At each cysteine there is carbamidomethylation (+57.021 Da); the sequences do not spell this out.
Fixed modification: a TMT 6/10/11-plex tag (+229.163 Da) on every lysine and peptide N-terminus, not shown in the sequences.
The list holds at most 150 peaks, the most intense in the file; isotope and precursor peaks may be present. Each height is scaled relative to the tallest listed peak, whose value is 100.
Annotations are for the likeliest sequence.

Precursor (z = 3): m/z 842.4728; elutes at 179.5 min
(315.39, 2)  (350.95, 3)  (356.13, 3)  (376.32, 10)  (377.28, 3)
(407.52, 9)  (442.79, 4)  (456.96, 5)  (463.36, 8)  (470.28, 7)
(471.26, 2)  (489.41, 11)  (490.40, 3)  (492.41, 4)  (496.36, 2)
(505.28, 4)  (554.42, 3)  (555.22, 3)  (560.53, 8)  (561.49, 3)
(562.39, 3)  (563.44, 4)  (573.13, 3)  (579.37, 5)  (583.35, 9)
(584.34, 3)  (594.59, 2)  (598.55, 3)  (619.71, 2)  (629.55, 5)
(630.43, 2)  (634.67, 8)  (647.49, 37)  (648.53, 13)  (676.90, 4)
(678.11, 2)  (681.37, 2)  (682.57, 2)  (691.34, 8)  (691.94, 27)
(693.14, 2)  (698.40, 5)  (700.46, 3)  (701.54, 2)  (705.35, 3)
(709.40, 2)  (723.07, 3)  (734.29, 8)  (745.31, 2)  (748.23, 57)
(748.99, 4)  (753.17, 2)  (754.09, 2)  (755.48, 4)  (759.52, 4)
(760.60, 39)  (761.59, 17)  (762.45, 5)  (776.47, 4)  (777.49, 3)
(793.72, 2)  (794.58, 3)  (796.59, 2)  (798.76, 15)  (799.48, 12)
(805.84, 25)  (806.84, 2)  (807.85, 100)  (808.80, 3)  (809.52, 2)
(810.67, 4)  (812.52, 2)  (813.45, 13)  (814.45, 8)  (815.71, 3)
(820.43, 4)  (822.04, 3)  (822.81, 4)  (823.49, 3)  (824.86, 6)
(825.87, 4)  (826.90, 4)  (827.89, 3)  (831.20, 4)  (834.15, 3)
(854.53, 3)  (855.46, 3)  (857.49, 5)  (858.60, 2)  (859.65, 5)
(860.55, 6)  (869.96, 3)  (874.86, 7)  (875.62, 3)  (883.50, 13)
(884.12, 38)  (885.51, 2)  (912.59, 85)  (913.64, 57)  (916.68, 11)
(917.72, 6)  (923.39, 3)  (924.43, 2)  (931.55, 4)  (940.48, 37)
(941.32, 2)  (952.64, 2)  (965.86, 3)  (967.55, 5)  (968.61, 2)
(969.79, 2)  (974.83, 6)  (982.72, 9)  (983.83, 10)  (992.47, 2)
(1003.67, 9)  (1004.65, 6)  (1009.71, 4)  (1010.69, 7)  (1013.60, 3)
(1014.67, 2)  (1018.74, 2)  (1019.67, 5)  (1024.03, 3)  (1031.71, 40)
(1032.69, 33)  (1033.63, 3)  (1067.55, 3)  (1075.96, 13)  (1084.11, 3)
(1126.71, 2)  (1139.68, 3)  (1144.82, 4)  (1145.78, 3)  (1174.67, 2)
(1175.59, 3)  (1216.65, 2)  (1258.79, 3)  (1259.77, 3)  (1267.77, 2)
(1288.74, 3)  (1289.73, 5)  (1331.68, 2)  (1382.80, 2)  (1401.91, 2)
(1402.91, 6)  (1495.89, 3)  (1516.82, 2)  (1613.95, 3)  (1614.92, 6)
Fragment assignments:
ion	m/z
y1	376.32
y2	489.41
y3	560.53
y4	647.49
y5	760.60
y6	859.65
y7	916.68
y8	1031.71
y9	1144.82
y10	1258.79
y12	1516.82
y13	1613.95
y13(2+)	807.85
b2	492.41
b4	700.46
b5	813.45
b5(2+)	407.52
b6	912.59
b7	1009.71
b9	1267.77
b9(2+)	634.67
b10(2+)	691.34
b11(2+)	748.23
b12(2+)	805.84
b14(2+)	883.50
b15(2+)	940.48
b16(2+)	983.83
b18(2+)	1075.96
y13-H2O(2+)	798.76
y2 M+1	490.40
y3 M+1	561.49
y4 M+1	648.53
y5 M+1	761.59
b5 M+1	814.45
y7 M+1	917.72
y8 M+1	1032.69
y9 M+1	1145.78
y10 M+1	1259.77
Ranking:
1) FDHALVPEENIN[+0.9840]GVISALK [very high, 98%]
Chemical formula: C109[13C]8H187N25[15N]2O34
Calculated mass: 2524.3943 Da
Precursor mass error: +0.9 ppm
Explained intensity: 56%
Bonds covered: 15 of 18
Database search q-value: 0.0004
Organism: Homo sapiens
Measured neutral mass: 2524.397 Da

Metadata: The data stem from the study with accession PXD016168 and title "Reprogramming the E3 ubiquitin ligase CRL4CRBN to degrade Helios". Source species: Homo sapiens. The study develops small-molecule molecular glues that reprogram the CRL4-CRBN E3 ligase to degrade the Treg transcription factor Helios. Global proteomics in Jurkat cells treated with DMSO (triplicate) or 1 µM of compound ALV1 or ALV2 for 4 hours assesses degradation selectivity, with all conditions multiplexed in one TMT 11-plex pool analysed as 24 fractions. Recorded for this sample: run type: fraction series; strain: Jurkat; material: cells; health: T-cell acute lymphoblastic leukemia cell line; time: 4 hours; tmt channels: vehicle (DMSO) x3, ALV1 1 µM, ALV2 1 µM; fraction: 21. Protease: trypsin. For these measurements the instrument was Orbitrap Fusion Lumos and fragmentation was done by CID. Fragment masses are of low resolution, good to about 0.5 m/z.